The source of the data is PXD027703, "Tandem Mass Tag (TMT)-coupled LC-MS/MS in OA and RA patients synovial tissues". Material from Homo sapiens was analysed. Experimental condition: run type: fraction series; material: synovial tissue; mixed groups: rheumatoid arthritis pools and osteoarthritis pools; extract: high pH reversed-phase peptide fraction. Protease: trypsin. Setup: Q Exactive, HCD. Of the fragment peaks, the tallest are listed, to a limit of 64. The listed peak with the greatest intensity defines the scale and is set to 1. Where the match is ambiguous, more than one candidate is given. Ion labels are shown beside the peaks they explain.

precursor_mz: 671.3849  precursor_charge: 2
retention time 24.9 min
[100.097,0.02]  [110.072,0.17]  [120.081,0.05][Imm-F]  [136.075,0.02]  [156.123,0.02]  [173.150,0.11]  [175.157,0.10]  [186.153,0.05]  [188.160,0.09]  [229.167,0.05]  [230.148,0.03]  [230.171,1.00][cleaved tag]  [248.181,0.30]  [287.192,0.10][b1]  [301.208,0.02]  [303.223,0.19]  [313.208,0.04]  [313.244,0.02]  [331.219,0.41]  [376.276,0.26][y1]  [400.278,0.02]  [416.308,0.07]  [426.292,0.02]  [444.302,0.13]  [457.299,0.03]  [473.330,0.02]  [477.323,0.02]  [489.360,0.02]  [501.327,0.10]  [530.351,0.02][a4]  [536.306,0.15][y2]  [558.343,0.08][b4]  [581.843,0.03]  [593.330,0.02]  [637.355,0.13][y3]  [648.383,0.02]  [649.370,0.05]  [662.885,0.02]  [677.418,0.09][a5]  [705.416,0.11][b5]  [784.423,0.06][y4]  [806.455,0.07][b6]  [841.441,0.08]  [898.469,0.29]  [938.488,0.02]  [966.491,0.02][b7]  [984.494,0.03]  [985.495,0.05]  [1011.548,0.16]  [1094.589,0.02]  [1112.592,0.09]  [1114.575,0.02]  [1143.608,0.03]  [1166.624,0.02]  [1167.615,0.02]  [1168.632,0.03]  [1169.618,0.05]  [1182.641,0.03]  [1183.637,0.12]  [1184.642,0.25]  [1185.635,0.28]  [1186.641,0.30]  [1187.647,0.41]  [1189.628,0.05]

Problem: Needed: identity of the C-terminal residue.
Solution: That is lysine (K).

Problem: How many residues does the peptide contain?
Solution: 8 residues in total.

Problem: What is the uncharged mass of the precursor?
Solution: First m/z − 1.00728, then × 2: 1340.755 Da.

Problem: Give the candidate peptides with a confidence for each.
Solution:
1) (+229.16)-GTAVFTC(+57.02)K(+229.16): highly likely, 95%

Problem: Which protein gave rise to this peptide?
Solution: Obscurin (OBSCN, Q5VST9), residues 2931 to 2938.

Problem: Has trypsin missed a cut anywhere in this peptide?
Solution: None were missed.